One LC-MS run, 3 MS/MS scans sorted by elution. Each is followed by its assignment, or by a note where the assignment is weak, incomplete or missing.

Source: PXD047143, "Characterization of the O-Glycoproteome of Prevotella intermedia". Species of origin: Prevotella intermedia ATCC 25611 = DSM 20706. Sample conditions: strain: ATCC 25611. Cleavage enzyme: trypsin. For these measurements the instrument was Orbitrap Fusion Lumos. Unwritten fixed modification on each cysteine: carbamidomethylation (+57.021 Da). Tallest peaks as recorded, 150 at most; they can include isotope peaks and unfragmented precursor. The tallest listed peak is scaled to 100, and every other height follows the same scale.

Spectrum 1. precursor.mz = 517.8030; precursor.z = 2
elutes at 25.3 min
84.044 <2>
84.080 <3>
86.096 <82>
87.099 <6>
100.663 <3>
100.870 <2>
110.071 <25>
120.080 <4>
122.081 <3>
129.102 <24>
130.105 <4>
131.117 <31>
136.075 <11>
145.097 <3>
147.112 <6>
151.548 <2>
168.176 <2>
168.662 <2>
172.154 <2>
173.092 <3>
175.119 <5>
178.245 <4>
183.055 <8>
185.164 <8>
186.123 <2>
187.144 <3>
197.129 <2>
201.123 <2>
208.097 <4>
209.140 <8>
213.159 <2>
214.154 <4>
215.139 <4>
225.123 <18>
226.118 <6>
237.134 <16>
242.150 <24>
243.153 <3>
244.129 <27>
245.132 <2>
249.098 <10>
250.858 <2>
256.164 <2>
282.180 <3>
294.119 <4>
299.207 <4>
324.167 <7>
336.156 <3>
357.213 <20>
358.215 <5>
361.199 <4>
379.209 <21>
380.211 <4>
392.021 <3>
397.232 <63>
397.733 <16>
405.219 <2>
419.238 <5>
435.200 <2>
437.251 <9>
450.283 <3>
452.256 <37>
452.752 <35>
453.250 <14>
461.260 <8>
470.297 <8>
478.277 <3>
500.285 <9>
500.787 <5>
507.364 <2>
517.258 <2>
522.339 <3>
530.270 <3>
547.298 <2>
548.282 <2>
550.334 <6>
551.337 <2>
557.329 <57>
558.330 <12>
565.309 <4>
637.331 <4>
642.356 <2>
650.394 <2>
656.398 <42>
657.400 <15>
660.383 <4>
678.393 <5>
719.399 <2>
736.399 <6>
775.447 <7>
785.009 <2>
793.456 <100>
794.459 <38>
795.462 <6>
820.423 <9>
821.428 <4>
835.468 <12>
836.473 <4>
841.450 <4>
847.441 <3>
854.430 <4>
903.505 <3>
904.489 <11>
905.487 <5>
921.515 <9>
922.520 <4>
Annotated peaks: y1 +K 147.11, y2 +N[Ammonia-loss] 244.13, y3 +I 357.21, y4 +L 470.30, y5 +S 557.33, y6 +V 656.40, y7 +H 793.46, y7^2 397.23, y8 +Q 921.52, y8^2 461.26, b2 +IQ 242.15, b3 +H 379.21, b4 +V 478.28, b5 +S 565.31, b6 +L 678.39, y1-H2O 129.10, y2-H2O 226.12, y7-H2O 775.45, y8-H2O 903.51, y8-NH3 904.49, y8-H2O^2 452.26, b2-NH3 225.12, b3-H2O 361.20, b5-H2O 547.30, b5-NH3 548.28, b6-H2O 660.38, a2 214.15, a4 450.28, a6 650.39, internal-SL 201.12, internal-HV-CO 209.14, internal-HV 237.13, internal-HVS 324.17, internal-HVSL 437.25, Q-NH3 immonium 84.04, K-NH3 immonium 84.08, L/I immonium 86.10, H immonium 110.07, L/I immonium iso1 87.10, y1-H2O iso1 130.11, b2 iso1 243.15, y2 iso1 245.13, y3 iso1 358.22, b3 iso1 380.21, y7^2 iso1 397.73, y5 iso1 558.33, y6 iso1 657.40, y7 iso1 794.46, y7 iso2 795.46, y8-NH3 iso1 905.49, y8 iso1 922.52
Proposed peptide: IQHVSLIN[Ammonia-loss]K (75%)

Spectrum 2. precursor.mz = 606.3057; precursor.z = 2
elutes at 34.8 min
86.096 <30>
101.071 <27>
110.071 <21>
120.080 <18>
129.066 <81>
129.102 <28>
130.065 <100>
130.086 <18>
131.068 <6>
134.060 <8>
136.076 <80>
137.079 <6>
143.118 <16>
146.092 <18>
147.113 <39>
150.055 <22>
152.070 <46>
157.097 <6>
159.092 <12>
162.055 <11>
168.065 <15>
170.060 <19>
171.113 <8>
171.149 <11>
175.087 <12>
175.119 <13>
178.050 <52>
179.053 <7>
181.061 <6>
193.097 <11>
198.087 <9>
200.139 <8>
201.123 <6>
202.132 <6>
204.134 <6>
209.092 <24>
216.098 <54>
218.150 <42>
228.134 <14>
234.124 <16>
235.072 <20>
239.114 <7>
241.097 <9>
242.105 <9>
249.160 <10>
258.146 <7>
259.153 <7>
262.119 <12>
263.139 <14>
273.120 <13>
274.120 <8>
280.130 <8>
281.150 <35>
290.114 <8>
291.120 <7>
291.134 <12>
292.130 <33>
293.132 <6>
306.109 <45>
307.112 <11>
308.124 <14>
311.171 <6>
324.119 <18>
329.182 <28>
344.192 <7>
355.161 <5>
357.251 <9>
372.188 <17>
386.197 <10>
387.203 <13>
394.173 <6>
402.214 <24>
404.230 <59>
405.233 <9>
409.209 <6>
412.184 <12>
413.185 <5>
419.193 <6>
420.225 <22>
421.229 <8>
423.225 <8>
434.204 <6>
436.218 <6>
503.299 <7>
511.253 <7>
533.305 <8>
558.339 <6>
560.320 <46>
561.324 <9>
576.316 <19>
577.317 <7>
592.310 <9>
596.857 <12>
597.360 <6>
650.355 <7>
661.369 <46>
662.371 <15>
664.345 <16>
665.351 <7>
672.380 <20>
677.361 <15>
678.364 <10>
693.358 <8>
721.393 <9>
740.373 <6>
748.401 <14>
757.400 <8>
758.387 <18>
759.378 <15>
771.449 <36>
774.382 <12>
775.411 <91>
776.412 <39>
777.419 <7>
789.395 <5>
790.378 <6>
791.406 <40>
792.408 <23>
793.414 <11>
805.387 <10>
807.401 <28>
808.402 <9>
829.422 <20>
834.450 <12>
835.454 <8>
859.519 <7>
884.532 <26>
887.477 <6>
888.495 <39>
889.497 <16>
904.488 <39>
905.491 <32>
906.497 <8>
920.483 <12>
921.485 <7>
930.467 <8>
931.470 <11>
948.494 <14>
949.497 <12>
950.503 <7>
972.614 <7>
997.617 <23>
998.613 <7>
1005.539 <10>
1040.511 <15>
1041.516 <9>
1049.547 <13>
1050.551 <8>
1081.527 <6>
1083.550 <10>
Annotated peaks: none
Proposed peptide: unidentified

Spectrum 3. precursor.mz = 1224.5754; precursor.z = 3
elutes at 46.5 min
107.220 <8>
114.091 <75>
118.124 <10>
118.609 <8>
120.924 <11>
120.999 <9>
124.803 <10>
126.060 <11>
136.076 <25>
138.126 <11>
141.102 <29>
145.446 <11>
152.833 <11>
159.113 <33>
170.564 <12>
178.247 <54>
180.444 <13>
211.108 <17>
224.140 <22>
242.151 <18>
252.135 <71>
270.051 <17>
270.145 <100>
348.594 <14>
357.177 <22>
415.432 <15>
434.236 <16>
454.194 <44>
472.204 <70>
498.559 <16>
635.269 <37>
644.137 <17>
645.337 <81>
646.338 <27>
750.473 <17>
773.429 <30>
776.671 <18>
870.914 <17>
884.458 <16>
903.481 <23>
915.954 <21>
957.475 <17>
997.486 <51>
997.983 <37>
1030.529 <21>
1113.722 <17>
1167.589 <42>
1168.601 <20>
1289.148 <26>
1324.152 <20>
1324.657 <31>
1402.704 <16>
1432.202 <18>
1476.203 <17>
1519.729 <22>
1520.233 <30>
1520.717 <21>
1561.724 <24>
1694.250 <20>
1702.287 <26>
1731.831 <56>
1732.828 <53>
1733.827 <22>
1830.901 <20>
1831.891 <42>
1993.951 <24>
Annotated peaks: y3 +WTK 434.24, y5 +PN 645.34, y6 +K 773.43, y8 +QE 1030.53, y9 +H 1167.59, y12 +CYA 1561.72, y14 +GL 1731.83, y15 +V 1830.90, y15^2 915.95, y16 +Y 1993.95, y16^2 997.49, y23^2 1324.15, y25^2 +TD 1432.20, b2 +[Formyl]-IQ 270.15, b3 +S 357.18, b4 +D 472.20, b5 +Y 635.27, y7-H2O 884.46, b2-H2O 252.14, b4-H2O 454.19, a1 114.09, a2 242.15, Y immonium 136.08, y5 iso1 646.34, y16^2 iso1 997.98, y9 iso1 1168.60, y23^2 iso1 1324.66, y14 iso1 1732.83, y14 iso2 1733.83, y15 iso1 1831.89
Proposed peptide: [Formyl]-IQSDYSSTDAGNLANLYVGLCYAHQEKPNWTK (40%)